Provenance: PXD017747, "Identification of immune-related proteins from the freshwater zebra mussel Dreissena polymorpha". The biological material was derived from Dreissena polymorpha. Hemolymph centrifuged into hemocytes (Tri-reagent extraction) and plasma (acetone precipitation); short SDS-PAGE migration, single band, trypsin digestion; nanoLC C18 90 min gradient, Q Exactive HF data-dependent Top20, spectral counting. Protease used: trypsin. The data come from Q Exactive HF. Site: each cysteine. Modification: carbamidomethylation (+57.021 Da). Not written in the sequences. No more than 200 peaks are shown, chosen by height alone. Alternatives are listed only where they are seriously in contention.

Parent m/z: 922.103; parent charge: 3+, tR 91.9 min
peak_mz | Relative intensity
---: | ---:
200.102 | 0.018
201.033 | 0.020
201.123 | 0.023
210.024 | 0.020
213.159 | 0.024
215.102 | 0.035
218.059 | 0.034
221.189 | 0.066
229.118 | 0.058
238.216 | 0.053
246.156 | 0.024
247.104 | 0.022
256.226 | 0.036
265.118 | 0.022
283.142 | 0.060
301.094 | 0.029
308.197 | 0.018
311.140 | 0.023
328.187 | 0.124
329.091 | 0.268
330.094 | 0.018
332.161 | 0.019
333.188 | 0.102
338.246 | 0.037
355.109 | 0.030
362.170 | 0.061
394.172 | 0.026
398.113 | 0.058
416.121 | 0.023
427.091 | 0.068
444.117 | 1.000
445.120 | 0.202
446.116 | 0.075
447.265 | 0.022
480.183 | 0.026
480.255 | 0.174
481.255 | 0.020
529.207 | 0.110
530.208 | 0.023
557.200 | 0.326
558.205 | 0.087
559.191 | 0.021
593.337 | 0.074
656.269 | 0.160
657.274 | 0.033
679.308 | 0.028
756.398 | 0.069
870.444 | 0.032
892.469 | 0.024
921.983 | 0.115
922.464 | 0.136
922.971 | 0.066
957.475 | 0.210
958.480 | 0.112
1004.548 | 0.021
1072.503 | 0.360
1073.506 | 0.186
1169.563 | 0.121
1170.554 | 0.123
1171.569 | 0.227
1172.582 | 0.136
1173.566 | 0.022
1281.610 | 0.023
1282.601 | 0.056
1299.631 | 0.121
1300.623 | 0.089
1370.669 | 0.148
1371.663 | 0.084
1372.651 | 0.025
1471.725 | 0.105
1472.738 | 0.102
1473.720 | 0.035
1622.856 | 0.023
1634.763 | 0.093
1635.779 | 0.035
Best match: CGQ[Ammonia-loss]DLVLDVFYTAQVDSNYIFSAR
ID confidence: likely, 75%
Peak annotations: int AQ = 200.102 | int DL-28 = 201.123 | int LV = 213.159 | int DV = 215.102 | b2 = 218.059 | int DL = 229.118 | y2 = 246.156 | int YT = 265.118 | int FY-28 = 283.142 | a3 = 301.094 | int FY = 311.140 | int DLV = 328.187 | b3 = 329.091 | b3+i = 330.094 | y3 = 333.188 | int DVF = 362.170 | a4 = 416.121 | b4-17 = 427.091 | b4 = 444.117 | b4+i = 445.120 | y4 = 480.255 | y4+i = 481.255 | a5 = 529.207 | a5+i = 530.208 | b5 = 557.200 | b5+i = 558.205 | y5 = 593.337 | b6 = 656.269 | b6+i = 657.274 | y6 = 756.398 | y7 = 870.444 | y8 = 957.475 | y8+i = 958.480 | y9 = 1072.503 | y9+i = 1073.506 | y10 = 1171.569 | y10+i = 1172.582 | y11-18 = 1281.610 | y11-17 = 1282.601 | y11 = 1299.631 | y11+i = 1300.623 | y12 = 1370.669 | y12+i = 1371.663 | y13 = 1471.725 | y13+i = 1472.738 | y14 = 1634.763 | y14+i = 1635.779